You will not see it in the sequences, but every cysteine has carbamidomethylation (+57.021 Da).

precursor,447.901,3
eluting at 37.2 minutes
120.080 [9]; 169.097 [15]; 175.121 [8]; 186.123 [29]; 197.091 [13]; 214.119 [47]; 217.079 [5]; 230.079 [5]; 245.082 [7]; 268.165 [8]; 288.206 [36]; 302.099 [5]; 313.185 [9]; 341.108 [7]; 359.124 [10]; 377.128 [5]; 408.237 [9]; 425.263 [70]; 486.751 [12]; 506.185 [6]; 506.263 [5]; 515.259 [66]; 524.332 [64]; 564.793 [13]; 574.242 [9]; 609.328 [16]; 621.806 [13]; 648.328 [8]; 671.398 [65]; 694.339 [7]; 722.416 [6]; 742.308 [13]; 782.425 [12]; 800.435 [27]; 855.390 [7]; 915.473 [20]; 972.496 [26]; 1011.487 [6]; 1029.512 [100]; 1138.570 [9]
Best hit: VNVGGDEFVHLR 99%
Modifications: none
Formula: C59H92N18O18
Calculated mass: 1340.6837 Da
Matched intensity: 83%
Order taken from the database: none
Explained peaks: {"y9": 1029.512, "y3": 425.263, "y9 2+": 515.259, "y5": 671.398, "y4": 524.332, "b2": 214.119, "y2": 288.206, "a2": 186.123, "y6": 800.435, "y8": 972.496, "y7": 915.473, "y10 2+": 564.793, "y11 2+": 621.806, "b2-NH3": 197.091, "y6-H2O": 782.425, "y8 2+": 486.751, "imm F": 120.080, "y3-NH3": 408.237, "b3": 313.185, "y1": 175.121, "y9-H2O": 1011.487, "y9-H2O 2+": 506.263, "GGD internal": 230.079, "GDE internal": 302.099}

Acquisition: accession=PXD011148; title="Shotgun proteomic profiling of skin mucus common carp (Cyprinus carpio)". Organism: Cyprinus carpio. Experimental condition: material: skin mucus; treatment: Ichthyophthirius multifiliis exposure by cohabitation; time: 1 day post-exposure; group: exposed 1 day. Protease used: trypsin. The experiment used TripleTOF 5600 as its mass spectrometer.